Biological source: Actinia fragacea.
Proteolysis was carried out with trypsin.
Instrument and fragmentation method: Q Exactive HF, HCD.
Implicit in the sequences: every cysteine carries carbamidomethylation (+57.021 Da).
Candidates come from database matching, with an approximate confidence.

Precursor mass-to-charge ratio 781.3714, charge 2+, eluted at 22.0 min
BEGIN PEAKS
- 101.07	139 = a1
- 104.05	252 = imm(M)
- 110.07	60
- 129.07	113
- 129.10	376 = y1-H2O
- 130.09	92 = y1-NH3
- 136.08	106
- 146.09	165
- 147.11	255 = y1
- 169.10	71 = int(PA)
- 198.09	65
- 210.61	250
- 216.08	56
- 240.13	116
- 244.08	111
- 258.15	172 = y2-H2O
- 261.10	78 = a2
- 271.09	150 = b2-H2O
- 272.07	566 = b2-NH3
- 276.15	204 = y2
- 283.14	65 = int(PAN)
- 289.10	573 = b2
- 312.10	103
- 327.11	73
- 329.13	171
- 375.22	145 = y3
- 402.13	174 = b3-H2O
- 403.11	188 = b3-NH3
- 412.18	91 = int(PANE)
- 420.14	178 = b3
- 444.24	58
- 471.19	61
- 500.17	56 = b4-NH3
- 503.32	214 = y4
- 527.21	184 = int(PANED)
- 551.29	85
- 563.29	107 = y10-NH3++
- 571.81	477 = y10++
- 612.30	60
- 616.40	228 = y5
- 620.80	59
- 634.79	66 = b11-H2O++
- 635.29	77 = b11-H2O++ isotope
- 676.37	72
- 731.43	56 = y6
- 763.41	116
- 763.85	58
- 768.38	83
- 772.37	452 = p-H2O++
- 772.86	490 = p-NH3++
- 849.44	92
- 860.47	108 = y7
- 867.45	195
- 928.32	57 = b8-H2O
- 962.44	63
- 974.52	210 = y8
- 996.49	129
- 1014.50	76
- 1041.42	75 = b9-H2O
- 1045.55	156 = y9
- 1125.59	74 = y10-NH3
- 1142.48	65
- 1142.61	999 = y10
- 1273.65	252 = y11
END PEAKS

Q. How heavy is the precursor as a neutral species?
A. Result 1560.728 Da; calc: (m/z − 1.00728) × 2.

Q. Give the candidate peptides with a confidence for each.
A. QCMPANEDIKVEK (0.99)

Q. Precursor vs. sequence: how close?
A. The error is +0.4 ppm, given a calculated m/z of 781.3711.

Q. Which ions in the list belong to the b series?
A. b2 and b3.

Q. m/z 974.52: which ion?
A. The annotation at m/z 974.52 is y8, which stands for the last 8 residues (NEDIKVEK), charge 1+.